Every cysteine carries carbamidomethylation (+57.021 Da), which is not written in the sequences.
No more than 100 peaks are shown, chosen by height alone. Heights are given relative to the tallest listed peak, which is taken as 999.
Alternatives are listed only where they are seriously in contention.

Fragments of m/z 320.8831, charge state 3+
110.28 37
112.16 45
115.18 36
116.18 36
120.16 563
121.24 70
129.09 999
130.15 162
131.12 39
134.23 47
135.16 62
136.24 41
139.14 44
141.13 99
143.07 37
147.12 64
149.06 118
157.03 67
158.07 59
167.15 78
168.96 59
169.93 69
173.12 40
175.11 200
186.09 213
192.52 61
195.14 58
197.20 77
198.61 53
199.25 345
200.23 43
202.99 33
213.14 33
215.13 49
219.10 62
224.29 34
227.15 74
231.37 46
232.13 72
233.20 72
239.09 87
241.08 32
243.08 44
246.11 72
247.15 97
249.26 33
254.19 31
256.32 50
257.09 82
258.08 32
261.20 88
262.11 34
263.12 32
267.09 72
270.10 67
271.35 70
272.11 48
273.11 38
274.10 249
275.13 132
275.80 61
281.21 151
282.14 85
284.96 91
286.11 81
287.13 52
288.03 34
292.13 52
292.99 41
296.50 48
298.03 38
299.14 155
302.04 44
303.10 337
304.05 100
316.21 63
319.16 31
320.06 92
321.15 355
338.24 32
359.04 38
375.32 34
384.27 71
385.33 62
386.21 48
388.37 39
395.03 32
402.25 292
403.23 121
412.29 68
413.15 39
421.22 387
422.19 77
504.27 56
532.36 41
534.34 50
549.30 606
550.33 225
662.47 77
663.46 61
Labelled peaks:
147.12	y1 +K
303.10	y2 +R
402.25	y3 +V
549.30	y4 +F
662.47	y5 +I
186.09	b2 +GK
299.14	b3 +L
412.29	b4 +I
129.09	y1-H2O
281.21	b3-H2O
120.16	immonium F
550.33	y4 M+1
Putative peptide: GKLIFVRK
P(correct): 0.99
Modified residues: none
Calculated monoisotopic mass: 959.6280 Da
Backbone bonds with an ion: 6 of 7
Order not fixed by the main ion series: G1-K2

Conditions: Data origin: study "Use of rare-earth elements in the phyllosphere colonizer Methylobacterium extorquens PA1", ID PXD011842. Sample origin: Methylorubrum extorquens PA1. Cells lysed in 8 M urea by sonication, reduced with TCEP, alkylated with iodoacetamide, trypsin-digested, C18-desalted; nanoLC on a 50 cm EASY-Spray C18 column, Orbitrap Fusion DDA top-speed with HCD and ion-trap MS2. The digestion used trypsin. Acquisition: HCD on Orbitrap Fusion. Fragment tolerance: 0.5 m/z.